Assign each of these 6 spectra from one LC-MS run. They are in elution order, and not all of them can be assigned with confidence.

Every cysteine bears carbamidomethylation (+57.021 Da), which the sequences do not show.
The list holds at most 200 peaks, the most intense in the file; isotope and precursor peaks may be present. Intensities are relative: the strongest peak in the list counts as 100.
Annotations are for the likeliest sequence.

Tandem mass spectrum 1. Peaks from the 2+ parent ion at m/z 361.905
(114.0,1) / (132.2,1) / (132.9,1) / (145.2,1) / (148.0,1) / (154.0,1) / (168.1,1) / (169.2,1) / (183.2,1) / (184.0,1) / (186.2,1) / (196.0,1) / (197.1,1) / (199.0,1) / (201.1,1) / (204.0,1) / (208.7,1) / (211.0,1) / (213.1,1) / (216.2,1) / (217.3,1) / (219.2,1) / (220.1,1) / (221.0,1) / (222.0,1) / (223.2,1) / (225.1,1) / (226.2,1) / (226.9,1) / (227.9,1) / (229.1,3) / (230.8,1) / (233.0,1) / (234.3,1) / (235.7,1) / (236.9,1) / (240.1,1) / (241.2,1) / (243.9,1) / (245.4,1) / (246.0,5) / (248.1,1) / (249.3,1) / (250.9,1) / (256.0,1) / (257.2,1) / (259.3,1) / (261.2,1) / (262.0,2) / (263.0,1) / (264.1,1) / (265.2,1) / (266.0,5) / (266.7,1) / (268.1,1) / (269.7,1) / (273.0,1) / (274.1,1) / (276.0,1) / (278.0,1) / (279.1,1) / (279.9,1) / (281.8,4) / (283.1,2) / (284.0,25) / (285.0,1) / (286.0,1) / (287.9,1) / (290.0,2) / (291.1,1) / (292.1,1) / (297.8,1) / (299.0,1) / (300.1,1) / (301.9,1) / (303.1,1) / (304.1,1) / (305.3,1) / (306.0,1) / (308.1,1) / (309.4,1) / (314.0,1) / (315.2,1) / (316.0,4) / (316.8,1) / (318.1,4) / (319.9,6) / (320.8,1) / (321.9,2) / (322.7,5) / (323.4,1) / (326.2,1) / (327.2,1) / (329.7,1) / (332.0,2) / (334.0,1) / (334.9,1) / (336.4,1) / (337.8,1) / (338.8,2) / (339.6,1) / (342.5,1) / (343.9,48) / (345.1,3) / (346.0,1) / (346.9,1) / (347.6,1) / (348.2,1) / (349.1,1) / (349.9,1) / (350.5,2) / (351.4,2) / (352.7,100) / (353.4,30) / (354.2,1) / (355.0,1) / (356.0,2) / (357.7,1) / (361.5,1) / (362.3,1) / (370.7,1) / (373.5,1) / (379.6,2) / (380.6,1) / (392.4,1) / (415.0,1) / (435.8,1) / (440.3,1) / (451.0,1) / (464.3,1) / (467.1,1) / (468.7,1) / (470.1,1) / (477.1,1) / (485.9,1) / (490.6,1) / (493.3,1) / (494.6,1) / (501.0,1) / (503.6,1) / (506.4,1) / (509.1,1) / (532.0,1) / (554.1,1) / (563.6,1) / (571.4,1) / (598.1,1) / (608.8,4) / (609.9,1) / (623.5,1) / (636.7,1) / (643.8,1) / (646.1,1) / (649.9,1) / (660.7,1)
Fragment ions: none made
Suggested sequence: unidentified
Neutral mass: 721.795 Da

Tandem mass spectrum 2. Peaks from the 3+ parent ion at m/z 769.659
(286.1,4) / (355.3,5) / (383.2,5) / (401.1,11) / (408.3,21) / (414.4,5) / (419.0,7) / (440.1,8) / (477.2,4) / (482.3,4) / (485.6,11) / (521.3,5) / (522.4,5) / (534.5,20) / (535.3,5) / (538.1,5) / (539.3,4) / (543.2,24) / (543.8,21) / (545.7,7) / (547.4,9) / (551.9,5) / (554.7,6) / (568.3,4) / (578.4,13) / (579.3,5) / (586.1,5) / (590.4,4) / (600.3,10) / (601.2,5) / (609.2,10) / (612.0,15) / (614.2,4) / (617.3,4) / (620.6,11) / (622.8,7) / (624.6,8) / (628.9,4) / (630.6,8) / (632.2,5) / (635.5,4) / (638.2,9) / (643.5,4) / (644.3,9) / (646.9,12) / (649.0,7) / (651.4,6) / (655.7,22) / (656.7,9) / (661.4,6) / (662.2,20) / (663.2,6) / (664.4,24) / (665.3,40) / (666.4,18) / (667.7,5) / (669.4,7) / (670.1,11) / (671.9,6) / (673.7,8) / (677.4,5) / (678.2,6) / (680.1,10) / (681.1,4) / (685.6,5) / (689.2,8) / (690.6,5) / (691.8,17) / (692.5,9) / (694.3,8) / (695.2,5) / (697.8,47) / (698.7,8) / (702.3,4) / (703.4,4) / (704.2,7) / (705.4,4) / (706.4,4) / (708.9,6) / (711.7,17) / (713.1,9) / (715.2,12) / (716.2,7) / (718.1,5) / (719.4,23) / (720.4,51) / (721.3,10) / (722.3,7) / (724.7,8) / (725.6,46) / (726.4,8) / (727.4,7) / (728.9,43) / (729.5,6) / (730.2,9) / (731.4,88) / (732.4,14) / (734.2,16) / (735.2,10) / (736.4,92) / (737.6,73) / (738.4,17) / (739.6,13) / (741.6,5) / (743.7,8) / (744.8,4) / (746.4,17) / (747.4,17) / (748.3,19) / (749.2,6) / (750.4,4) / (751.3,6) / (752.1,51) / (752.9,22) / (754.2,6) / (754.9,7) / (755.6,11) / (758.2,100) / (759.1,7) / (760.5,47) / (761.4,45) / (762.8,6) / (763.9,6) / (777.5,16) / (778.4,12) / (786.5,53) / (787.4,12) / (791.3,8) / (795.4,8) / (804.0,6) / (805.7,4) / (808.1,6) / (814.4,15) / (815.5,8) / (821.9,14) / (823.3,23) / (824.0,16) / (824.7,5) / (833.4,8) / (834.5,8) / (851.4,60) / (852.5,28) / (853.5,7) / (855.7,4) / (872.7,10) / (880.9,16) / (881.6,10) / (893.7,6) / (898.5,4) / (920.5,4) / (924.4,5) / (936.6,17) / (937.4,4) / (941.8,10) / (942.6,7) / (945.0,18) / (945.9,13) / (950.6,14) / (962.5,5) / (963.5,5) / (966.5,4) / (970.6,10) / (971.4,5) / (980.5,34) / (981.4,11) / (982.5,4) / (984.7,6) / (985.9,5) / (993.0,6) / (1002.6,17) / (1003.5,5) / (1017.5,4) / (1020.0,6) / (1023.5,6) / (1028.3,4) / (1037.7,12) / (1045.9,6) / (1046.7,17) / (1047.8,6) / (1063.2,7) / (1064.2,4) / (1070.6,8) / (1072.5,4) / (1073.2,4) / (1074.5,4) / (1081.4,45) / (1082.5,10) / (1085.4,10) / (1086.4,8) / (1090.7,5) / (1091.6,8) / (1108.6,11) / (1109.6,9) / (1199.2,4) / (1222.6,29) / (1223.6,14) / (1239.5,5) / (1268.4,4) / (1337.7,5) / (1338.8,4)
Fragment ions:
y6	752.1
y10++	600.3
y14++	821.9
y17++	1002.6
b5	665.3
b9	1108.6
b18++	1081.4
y5-NH3	638.2
y6-H2O or b6-H2O	734.2
b5 isotope	666.4
b9 isotope	1109.6
Suggested sequence: M[Oxidation]RTFLSPCVDDCGPYGQCK (confidence 0.45)
Neutral mass: 2305.955 Da

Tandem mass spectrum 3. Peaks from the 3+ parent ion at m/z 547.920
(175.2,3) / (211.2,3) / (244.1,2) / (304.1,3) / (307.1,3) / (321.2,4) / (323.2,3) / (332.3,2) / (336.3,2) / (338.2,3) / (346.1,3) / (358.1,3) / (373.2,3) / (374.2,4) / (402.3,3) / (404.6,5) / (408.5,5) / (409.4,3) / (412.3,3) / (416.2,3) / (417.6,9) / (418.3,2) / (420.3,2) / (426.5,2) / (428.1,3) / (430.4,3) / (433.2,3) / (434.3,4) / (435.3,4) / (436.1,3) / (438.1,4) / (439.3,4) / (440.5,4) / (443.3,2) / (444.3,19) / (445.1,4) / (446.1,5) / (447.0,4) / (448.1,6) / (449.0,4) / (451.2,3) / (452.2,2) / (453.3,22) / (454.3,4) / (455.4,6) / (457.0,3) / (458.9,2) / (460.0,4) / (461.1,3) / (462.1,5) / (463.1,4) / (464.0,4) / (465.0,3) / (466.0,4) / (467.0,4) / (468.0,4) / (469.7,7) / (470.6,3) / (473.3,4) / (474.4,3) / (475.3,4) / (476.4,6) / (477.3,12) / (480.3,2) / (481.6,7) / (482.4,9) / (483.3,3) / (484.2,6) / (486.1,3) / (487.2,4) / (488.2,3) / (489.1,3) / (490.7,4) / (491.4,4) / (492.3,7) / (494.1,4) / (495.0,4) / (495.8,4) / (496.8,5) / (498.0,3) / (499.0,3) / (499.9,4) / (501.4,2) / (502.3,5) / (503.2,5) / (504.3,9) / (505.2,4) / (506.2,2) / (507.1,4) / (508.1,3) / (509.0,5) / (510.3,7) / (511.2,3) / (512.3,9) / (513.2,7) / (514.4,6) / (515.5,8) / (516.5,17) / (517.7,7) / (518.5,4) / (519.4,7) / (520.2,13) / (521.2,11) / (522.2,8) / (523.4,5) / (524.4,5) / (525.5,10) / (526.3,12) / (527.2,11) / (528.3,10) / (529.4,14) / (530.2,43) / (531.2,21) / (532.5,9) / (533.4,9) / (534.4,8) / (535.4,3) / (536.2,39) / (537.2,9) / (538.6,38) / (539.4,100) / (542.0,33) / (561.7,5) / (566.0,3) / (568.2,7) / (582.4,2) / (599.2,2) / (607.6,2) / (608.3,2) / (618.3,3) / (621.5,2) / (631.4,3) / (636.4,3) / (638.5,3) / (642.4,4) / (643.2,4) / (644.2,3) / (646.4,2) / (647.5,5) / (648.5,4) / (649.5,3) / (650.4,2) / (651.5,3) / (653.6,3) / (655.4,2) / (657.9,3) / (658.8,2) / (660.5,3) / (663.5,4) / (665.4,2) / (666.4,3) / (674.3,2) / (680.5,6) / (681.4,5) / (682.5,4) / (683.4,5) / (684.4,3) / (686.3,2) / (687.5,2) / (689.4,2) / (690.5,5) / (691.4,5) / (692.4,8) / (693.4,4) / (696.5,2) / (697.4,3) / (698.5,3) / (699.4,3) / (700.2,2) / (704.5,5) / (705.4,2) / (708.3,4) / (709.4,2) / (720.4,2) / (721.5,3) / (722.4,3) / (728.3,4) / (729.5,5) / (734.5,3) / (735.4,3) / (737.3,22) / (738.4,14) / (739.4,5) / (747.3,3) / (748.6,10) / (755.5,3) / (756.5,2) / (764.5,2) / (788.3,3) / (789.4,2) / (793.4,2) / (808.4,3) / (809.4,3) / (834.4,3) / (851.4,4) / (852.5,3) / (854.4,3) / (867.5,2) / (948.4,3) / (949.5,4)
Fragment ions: none made
Suggested sequence: not identified
Neutral mass: 1640.738 Da

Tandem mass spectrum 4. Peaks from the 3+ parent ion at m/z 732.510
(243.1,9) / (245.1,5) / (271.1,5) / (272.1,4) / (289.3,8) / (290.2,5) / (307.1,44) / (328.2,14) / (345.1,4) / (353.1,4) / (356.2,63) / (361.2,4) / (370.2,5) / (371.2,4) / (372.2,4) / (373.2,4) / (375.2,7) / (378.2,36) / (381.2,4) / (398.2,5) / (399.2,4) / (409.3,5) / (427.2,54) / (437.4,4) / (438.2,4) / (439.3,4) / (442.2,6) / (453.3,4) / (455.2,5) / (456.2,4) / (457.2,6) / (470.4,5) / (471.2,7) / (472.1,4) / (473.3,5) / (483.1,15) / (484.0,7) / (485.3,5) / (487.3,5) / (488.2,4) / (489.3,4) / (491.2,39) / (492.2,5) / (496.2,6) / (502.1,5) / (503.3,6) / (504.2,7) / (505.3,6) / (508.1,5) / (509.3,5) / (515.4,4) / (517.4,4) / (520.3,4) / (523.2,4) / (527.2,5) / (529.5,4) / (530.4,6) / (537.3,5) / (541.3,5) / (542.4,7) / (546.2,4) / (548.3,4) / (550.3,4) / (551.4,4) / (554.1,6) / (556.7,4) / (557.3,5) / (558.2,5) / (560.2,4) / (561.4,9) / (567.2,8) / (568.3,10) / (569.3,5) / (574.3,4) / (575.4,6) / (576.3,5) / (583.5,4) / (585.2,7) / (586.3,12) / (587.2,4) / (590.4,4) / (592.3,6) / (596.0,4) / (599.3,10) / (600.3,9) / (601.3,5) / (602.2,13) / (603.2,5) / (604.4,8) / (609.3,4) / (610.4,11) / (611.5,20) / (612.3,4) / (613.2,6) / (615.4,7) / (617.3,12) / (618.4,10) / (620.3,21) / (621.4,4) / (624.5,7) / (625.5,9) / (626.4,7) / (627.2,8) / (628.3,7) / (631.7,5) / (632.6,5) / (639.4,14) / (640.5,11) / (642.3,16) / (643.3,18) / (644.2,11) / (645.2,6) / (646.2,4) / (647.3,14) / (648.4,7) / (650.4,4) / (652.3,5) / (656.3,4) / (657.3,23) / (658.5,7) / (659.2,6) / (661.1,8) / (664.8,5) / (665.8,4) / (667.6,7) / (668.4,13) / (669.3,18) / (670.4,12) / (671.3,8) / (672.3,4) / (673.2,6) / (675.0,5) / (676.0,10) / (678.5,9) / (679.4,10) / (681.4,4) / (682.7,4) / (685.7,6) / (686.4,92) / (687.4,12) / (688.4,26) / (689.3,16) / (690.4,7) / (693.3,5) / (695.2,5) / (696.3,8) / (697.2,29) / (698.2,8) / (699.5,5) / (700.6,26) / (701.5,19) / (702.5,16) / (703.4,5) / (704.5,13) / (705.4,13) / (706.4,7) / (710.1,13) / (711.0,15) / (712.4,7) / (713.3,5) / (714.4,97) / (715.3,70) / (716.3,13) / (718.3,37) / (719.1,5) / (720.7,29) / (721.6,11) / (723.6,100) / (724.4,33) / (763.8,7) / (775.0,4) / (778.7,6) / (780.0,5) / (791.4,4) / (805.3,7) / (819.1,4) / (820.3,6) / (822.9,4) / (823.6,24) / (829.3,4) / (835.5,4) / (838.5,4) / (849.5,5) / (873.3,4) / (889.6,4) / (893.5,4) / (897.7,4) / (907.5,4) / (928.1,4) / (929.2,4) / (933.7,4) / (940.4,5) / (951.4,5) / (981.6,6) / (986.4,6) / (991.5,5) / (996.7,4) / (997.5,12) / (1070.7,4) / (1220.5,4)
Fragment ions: none made
Suggested sequence: unassigned
Neutral mass: 2194.508 Da

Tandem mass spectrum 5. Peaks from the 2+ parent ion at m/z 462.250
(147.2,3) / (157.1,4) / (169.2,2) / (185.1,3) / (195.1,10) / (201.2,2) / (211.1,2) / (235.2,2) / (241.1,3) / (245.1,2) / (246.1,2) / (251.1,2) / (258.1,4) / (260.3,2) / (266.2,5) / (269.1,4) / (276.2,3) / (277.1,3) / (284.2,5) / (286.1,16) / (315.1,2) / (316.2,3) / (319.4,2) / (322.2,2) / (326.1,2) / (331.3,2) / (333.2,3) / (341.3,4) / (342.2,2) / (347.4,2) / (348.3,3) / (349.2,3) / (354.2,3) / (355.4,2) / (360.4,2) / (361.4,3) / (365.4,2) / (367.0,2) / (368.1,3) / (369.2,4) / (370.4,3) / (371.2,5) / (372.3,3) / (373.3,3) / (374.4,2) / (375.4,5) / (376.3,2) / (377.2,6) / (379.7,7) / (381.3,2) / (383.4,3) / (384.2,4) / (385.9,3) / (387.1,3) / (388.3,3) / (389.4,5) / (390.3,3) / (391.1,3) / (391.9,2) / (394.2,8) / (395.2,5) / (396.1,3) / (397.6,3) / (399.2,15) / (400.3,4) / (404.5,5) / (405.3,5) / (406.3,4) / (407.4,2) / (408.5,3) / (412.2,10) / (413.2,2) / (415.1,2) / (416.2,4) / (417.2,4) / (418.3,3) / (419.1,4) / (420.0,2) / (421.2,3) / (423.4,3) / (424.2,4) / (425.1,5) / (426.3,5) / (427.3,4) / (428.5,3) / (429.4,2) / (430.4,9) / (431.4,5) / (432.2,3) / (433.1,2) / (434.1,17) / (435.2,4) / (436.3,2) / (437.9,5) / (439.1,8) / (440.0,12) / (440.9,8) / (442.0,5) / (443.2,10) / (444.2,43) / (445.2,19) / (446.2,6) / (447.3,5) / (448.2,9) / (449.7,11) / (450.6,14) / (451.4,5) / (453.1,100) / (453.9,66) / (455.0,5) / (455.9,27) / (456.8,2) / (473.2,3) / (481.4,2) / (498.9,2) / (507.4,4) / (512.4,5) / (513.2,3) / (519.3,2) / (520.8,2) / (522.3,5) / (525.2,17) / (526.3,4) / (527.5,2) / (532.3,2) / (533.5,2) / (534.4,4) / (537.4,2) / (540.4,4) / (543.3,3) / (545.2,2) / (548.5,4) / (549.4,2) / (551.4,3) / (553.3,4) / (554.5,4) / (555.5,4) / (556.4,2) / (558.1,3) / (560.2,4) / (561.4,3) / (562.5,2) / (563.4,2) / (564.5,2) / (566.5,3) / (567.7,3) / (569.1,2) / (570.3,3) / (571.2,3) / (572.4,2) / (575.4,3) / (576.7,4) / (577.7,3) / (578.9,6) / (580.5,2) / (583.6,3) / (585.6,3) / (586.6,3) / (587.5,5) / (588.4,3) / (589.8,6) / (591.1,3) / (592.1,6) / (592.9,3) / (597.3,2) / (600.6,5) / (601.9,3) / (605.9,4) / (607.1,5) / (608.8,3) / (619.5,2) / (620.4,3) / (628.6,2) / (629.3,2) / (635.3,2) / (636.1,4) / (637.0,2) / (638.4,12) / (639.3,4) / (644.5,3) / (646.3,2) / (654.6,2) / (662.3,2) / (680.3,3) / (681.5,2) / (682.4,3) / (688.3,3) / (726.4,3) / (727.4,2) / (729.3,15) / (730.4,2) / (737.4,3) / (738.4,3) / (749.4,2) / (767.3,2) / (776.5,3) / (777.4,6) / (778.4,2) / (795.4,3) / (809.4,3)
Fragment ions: none made
Suggested sequence: none found
Neutral mass: 922.485 Da

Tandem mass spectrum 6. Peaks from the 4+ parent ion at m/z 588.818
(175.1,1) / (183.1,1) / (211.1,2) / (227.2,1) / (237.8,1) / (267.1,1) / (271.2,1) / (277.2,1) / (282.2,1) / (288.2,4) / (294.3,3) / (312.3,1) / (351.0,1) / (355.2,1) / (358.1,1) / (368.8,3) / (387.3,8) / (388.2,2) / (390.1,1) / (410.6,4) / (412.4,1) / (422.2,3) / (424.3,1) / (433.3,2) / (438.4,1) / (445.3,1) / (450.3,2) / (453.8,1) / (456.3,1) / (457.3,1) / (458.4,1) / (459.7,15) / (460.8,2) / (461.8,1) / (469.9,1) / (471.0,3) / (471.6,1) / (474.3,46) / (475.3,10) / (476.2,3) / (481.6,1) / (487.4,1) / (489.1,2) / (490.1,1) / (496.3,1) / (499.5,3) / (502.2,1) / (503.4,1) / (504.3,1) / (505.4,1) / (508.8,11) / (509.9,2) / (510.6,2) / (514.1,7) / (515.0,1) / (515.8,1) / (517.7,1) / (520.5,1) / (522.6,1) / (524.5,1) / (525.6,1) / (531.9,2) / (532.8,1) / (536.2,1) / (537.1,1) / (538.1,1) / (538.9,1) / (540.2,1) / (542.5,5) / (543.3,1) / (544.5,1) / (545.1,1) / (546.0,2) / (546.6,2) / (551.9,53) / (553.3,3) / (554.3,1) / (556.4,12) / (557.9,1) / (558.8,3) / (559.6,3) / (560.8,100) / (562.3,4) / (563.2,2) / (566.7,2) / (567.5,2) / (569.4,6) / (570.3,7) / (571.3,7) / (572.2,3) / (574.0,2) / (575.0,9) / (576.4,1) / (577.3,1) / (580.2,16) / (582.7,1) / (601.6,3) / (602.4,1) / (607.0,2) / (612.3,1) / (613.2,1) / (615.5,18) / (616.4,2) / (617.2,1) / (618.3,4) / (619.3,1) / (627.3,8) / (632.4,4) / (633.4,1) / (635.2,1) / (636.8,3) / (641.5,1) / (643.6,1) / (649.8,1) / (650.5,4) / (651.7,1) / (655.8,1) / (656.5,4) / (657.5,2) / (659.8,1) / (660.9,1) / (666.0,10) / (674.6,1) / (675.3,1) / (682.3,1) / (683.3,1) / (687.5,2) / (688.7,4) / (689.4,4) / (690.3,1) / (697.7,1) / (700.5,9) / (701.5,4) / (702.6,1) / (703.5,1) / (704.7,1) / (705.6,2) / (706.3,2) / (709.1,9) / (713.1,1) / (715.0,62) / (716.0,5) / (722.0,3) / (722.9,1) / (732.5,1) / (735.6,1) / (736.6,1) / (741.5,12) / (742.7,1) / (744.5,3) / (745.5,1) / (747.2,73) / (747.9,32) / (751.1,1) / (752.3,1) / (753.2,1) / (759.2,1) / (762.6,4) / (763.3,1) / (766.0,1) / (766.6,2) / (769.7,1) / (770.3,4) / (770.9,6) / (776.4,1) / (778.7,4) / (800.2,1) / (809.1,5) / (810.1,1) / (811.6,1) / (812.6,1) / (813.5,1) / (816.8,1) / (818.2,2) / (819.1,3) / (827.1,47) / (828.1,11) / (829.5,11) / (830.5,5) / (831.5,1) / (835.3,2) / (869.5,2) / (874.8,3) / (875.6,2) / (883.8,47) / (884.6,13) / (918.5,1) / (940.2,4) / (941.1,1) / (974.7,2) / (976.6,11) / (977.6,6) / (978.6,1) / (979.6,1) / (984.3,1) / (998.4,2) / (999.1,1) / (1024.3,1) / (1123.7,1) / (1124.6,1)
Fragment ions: none made
Suggested sequence: unidentified
Neutral mass: 2351.243 Da

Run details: Synthetic tryptic peptides representing human proteins were made in pools of about 1,000 peptides and measured by LC-MS/MS. Runs differ by peptide pool and by fragmentation method (HCD, CID, ETD, EThCD), to build a spectral library for deep-learning spectrum prediction. The spectra come from Orbitrap Fusion ETD, and fragmentation was by CID. The fragment scans are low resolution (about ±0.5 m/z). No biological sample was used; the peptides were synthesised.